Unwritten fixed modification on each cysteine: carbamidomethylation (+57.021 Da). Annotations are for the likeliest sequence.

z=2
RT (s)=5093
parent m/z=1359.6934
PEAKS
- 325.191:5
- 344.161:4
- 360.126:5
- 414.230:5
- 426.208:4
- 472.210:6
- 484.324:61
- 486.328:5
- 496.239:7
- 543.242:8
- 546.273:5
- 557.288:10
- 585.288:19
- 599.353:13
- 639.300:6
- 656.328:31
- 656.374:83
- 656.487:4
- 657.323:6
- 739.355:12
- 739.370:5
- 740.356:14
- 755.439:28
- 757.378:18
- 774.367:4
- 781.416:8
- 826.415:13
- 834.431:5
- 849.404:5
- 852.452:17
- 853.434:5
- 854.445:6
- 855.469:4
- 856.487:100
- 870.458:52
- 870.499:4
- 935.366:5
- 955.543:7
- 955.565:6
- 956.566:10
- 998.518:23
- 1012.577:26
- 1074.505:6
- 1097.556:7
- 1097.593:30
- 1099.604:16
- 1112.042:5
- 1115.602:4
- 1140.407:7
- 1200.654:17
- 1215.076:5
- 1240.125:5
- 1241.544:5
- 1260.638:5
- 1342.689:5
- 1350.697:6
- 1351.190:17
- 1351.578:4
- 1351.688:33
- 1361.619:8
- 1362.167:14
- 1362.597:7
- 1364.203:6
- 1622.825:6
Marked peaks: [(484.324, "y4"), (599.353, "y5"), (656.374, "y6"), (755.439, "y7"), (856.487, "y8"), (955.565, "y9"), (1012.577, "y10"), (1099.604, "y11"), (1200.654, "y12"), (472.210, "b4"), (585.288, "b5"), (656.328, "b6"), (757.378, "b7"), (870.458, "b8"), (998.518, "b9"), (1097.593, "b10"), (1260.638, "b11"), (1115.602, "y21-NH3 2+"), (639.300, "b6-NH3"), (739.355, "b7-H2O"), (740.356, "b7-NH3"), (852.452, "b8-H2O"), (853.434, "b8-NH3"), (1350.697, "parent-H2O 2+"), (1351.190, "parent-NH3 2+"), (1351.688, "parent-NH3 2+ M+1")]
Peptide candidates: {"LENDLATIQVYEETSGVTVGDPVLR": "confident"}
Formula: C118H192N30O43 | Mass error: -1.4 ppm | Matched intensity: 73% | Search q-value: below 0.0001 | Precursor neutral mass: 2717.372 Da

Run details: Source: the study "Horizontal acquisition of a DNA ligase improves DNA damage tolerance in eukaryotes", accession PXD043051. Sample: Adineta vaga. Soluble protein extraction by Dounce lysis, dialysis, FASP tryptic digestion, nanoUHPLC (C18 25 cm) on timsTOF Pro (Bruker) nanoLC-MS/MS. Digestion enzyme: trypsin. Instrument: timsTOF Pro.